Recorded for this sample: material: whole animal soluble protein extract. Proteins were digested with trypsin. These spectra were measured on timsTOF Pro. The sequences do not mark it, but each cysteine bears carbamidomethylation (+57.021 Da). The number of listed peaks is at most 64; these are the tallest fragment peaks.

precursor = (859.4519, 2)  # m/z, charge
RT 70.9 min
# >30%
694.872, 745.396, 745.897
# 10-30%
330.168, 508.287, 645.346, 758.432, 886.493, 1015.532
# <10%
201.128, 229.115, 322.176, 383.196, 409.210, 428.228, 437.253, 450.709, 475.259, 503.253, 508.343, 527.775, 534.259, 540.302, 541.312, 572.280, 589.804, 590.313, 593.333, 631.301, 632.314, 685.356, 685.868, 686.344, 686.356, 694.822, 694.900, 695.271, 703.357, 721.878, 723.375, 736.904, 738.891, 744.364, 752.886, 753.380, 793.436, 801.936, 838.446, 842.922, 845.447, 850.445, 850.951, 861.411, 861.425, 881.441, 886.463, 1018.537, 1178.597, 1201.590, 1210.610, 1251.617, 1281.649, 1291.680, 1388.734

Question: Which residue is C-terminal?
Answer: R, that is, arginine.

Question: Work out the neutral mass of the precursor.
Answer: 1716.889 Da. Working: subtract the proton mass 1.00728 from the m/z, then multiply by 2.

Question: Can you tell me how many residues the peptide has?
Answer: The peptide has 14 residues.

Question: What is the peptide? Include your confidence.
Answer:
  DITPLYEQIHAYVR | 99%

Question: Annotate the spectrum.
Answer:
- 437.25: y3 +YVR
- 508.29: y4 +A
- 645.35: y5 +H
- 758.43: y6 +I
- 886.49: y7 +Q
- 1015.53: y8 +E
- 1178.60: y9 +Y
- 589.80: y9++
- 1291.68: y10 +L
- 1388.73: y11 +P
- 694.87: y11++
- 745.40: y12++ +T
- 801.94: y13++ +I
- 229.12: b2 +DI
- 330.17: b3 +T
- 540.30: b5 +PL
- 1210.61: b10
- 1281.65: b11 +A
- 685.87: y11-H2O++
- 686.36: y11-NH3++
- 409.21: b4-H2O
- 685.36: b6-H2O
- 850.45: p-H2O++
- 475.26: int TPLY
- 503.25: int PLYE
- 534.26: int LYEQ
- 745.90: y12++ 13C

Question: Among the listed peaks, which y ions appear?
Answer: y3, y4, y5, y6, y7, y8, y9, y10, y11, y12 and y13.

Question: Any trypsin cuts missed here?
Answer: Zero.

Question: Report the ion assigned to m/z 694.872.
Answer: Identity of m/z 694.872: y11++ - the last 11 residues (PLYEQIHAYVR), charge 2+.